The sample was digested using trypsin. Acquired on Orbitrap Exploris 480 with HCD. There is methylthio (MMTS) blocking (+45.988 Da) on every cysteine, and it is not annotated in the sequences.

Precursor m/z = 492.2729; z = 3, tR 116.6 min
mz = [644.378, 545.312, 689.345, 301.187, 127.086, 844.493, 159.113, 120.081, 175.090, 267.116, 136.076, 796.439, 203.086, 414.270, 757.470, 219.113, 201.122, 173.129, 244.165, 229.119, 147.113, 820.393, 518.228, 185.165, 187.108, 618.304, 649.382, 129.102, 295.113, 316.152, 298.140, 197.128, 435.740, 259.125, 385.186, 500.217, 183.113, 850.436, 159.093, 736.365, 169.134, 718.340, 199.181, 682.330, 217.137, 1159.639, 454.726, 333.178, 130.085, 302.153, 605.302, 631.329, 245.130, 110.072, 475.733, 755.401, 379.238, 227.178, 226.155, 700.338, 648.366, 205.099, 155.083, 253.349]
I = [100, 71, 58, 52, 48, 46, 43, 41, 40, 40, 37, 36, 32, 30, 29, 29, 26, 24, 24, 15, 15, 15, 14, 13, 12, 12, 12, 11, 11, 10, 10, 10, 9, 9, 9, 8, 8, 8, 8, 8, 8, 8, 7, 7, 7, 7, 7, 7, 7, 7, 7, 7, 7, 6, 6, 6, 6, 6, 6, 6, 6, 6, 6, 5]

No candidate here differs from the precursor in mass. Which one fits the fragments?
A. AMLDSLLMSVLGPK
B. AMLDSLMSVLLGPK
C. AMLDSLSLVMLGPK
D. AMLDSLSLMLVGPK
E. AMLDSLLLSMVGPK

C = AMLDSLSLVMLGPK. In terms of matched b and y ions, the counts are 8 for A, 8 for B, 13 for C, 11 for D and 7 for E.

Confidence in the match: 99%
Fragment ions:
  147.113 y(1)+
  244.165 y(2)+
  301.187 y(3)+
  414.270 y(4)+
  545.312 y(5)+
  644.378 y(6)+
  757.470 y(7)+
  379.238 y(7)++
  844.493 y(8)+
  1159.639 y(11)+
  203.086 b(2)+
  518.228 b(5)+
  718.340 b(7)+
  129.102 y(1)-H2O+
  130.085 y(1)-NH3+
  226.155 y(2)-H2O+
  500.217 b(5)-H2O+
  700.338 b(7)-H2O+
  175.090 a(2)+
  127.086 int GP-CO
  155.083 int GP
  173.129 int SL-CO
  183.113 int SL-H2O
  201.122 int SL
  217.137 int ML-CO
  229.119 int LD
  245.130 int ML
  298.140 int LDS-H2O
  302.153 int MLG
  316.152 int LDS